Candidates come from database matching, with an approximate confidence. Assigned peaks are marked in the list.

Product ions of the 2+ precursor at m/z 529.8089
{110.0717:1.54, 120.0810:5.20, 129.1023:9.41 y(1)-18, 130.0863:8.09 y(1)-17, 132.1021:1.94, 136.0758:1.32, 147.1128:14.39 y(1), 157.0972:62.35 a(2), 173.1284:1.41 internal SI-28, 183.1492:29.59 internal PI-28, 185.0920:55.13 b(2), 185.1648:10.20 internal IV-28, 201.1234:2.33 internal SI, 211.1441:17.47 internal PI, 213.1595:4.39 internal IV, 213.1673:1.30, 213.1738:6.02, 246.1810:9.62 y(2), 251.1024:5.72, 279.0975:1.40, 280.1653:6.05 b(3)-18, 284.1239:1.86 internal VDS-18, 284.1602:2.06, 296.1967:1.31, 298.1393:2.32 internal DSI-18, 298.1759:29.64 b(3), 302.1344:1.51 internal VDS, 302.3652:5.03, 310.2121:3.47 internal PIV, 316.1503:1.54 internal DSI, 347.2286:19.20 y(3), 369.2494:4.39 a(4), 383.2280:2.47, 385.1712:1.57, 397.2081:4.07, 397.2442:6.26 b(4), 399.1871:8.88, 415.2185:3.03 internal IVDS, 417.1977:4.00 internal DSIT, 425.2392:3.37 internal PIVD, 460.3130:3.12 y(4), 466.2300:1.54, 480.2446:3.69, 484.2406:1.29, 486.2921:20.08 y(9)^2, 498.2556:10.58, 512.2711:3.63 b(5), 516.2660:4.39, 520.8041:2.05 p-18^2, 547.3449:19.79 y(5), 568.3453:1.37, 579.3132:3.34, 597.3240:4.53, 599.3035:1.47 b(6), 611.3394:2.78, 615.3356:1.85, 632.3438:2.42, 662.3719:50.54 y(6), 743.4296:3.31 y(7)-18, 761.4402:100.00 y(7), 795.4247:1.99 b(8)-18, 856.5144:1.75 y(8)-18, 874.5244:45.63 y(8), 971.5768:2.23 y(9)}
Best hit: SPIVDSITVK
Confidence: 99%
Theoretical neutral mass: 1057.6019 Da | Explained intensity: 87% | Bonds covered: 9 of 9 | From protein: Large ribosomal subunit protein bL19 (rplS, Q5ZYH7) | Location: 79-88 | Taxon: Legionella pneumophila | Observed mass: 1057.603 Da | Specificity: one end was not made by the enzyme

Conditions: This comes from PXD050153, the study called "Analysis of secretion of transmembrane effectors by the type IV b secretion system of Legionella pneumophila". Species of origin: Legionella pneumophila. Proteins were proteolysed with trypsin. Acquisition: HCD on Q Exactive.